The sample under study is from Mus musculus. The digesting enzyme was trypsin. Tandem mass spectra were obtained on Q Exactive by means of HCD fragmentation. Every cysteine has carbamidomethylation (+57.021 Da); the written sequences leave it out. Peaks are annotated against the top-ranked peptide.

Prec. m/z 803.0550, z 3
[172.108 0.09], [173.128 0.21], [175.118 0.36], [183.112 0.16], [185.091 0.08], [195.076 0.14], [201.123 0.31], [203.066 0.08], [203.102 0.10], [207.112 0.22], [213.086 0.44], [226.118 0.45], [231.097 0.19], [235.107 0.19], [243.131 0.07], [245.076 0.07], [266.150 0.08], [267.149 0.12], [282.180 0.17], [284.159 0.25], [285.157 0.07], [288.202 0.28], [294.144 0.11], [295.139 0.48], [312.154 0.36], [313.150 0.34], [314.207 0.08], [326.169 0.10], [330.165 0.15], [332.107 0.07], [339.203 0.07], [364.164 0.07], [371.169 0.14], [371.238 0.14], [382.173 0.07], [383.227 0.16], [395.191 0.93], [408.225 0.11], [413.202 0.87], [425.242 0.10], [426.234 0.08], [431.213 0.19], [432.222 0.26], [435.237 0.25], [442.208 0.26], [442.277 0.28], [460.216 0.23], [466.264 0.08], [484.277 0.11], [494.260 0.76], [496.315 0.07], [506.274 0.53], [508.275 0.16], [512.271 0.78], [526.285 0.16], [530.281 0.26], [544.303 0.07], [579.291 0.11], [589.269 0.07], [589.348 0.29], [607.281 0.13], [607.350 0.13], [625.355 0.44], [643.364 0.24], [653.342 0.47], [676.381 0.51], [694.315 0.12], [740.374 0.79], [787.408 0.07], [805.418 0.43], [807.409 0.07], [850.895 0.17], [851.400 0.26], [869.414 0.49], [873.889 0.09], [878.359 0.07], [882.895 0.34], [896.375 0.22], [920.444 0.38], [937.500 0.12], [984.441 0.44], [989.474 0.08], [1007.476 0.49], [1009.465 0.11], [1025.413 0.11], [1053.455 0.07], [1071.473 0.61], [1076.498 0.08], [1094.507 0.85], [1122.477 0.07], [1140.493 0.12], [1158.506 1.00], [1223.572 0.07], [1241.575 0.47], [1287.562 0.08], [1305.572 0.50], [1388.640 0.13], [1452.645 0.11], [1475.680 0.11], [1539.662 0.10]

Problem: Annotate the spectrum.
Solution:
* 173.128 = int(TV-CO)
* 175.118 = y(1)
* 183.112 = int(TV-H2O)
* 201.123 = int(TV)
* 203.066 = int(SD)
* 203.102 = a(2)
* 207.112 = int(SF-CO)
* 213.086 = b(2)-H2O
* 226.118 = int(PGA)
* 231.097 = b(2)
* 235.107 = int(SF)
* 245.076 = int(DE)
* 288.202 = y(2)
* 312.154 = b(3)-H2O
* 313.150 = int(PGAS)
* 314.207 = int(TVL)
* 330.165 = b(3)
* 332.107 = int(SDE)
* 339.203 = int(LPGA)
* 364.164 = int(SFF-H2O)
* 371.238 = y(3)-CH4SO
* 382.173 = int(SFF)
* 413.202 = b(4)-H2O
* 431.213 = b(4)
* 435.237 = y(3)
* 442.277 = y(4)-CH4SO
* 460.216 = int(PGASF)
* 506.274 = y(4)
* 512.271 = b(5)-H2O
* 530.281 = b(5)
* 625.355 = b(6)-H2O
* 643.364 = b(6)
* 653.342 = y(5)
* 740.374 = y(6)
* 805.418 = y(7)-CH4SO
* 850.895 = y(16)-CH4SO^2
* 851.400 = y(7)-H2O
* 869.414 = y(7)
* 873.889 = y(16)-H2O^2
* 882.895 = y(16)^2
* 920.444 = y(8)-CH4SO
* 937.500 = b(10)-H2O
* 984.441 = y(8)
* 1007.476 = y(9)-CH4SO
* 1053.455 = y(9)-H2O
* 1071.473 = y(9)
* 1094.507 = y(10)-CH4SO
* 1140.493 = y(10)-H2O
* 1158.506 = y(10)
* 1241.575 = y(11)-CH4SO
* 1287.562 = y(11)-H2O
* 1305.572 = y(11)
* 1388.640 = y(12)-CH4SO
* 1452.645 = y(12)
* 1475.680 = y(13)-CH4SO
* 1539.662 = y(13)

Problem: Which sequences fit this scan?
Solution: ETVTVLPGASFFSSDESFAM[Oxidation]IR (confident, 99%)

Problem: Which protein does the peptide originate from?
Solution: Succinyl-CoA:3-ketoacid coenzyme A transferase 1, mitochondrial (Oxct1, Q9D0K2), residues 369 to 390.

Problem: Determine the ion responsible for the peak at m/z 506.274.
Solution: The signal at m/z 506.274 is annotated y(4): the last 4 residues (AMIR), charge 1+.